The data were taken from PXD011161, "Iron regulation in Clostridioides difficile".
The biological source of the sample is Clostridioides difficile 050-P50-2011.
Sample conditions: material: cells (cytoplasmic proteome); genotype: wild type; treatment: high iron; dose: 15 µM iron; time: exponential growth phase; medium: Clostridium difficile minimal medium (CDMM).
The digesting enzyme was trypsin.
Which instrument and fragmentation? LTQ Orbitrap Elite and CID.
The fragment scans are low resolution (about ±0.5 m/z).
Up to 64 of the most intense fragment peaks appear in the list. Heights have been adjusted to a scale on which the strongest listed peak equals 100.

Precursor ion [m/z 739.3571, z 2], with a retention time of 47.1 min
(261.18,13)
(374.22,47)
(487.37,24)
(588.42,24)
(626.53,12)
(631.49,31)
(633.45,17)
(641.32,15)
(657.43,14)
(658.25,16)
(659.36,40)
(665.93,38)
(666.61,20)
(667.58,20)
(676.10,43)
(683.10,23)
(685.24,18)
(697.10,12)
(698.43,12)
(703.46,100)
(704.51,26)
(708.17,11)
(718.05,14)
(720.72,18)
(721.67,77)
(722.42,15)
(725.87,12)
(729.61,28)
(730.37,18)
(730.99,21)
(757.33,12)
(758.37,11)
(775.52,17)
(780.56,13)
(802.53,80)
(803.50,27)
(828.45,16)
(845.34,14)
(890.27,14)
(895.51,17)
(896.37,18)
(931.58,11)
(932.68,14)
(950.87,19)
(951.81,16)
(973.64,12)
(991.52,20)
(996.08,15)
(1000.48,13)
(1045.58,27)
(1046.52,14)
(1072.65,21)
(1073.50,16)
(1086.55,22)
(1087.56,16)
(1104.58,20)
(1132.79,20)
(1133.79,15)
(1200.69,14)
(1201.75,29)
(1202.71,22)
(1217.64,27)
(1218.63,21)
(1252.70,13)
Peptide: TDESNEVDTIINK 99%
Molecular formula: C60H100N16O27
Calculated mass: 1476.6944 Da
Intensity explained: 44%
Bond coverage: 9 of 12
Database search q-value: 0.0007
Measured neutral mass: 1476.700 Da
Stretches of unproven order: T1-D2, E3-S4, N12-K13
Explained peaks:
261.18 → y2
374.22 → y3
487.37 → y4
588.42 → y5
631.49 → y11(2+)
658.25 → b6-H2O
676.10 → b6
703.46 → y6
704.51 → y6 13C
757.33 → b7-H2O
802.53 → y7
803.50 → y7 13C
890.27 → b8
931.58 → y8
991.52 → b9
1045.58 → y9
1046.52 → y9 13C
1086.55 → b10-H2O
1087.56 → b10-H2O 13C
1104.58 → b10
1217.64 → b11
1218.63 → b11 13C